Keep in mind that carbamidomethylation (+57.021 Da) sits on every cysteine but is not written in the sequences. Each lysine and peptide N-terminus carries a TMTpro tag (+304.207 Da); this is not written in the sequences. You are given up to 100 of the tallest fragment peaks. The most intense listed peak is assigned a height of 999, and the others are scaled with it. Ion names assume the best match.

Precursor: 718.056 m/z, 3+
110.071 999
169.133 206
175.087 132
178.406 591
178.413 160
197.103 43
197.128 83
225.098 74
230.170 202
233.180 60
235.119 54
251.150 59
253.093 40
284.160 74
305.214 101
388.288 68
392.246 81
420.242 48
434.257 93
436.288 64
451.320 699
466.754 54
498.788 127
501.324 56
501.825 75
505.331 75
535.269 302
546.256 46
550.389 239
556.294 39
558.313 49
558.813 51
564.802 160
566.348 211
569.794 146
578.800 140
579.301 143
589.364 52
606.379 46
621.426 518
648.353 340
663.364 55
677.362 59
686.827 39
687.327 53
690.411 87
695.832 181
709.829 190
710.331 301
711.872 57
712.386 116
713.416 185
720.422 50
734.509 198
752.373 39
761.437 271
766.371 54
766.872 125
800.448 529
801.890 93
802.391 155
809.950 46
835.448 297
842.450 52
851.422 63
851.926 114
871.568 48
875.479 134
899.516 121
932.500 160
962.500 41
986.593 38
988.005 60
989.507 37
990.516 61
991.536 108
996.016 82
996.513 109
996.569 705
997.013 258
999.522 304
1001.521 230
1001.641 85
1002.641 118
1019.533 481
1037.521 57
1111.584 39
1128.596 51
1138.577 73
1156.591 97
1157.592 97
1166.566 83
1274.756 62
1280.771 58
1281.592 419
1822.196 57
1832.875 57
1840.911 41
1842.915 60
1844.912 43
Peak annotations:
mz,ion
451.320,y1 +K
566.348,y2 +D
713.416,y3 +F
800.448,y4 +S
899.516,y5 +V
996.569,y6 +P
498.788,y6(2+)
420.242,b1 +D
535.269,b2 +D
648.353,b3 +I
761.437,b4 +L
875.479,b5 +N
932.500,b6 +G
1019.533,b7 +S
1156.591,b8 +H
578.800,b8(2+)
851.422,b13(2+)
558.313,y7-H2O(2+)
1001.521,b7-H2O
1138.577,b8-H2O
569.794,b8-H2O(2+)
392.246,a1
991.536,a7
1128.596,a8
712.386,precursor-NH3(3+)
169.133,internal PV-CO
197.103,internal SH-CO
197.128,internal PV
225.098,internal SH
235.119,internal HP
284.160,internal PVS
546.256,internal PVSFD
110.071,imm(H)
305.214,whole tag
558.813,y7-H2O(2+) M+1
579.301,b8(2+) M+1
851.926,b13(2+) M+1
1157.592,b8 M+1
Best match: DDILNGSHPVSFDK 0.99
Formula: C83[13C]14H152N20[15N]4O30 | Intensity explained: 51% | Backbone bonds with an ion: 13 of 13 | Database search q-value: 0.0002 | Protein: Talin-1 (TLN1, Q9Y490) | Species: Homo sapiens | Measured neutral mass: 2151.146 Da

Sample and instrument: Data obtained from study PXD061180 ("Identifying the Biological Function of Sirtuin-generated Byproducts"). organism=Homo sapiens. Recorded for this sample: strain: HCT116; material: cell lysate; extract: soluble fraction after 48-58 °C heat gradient; multiplexed treatments: water control, O-acetyl-ADP-ribose, ADP-ribose, nicotinamide, NAD, AMP (1 mM each). For digestion, trypsin was used. Measured on Orbitrap Fusion Lumos (HCD).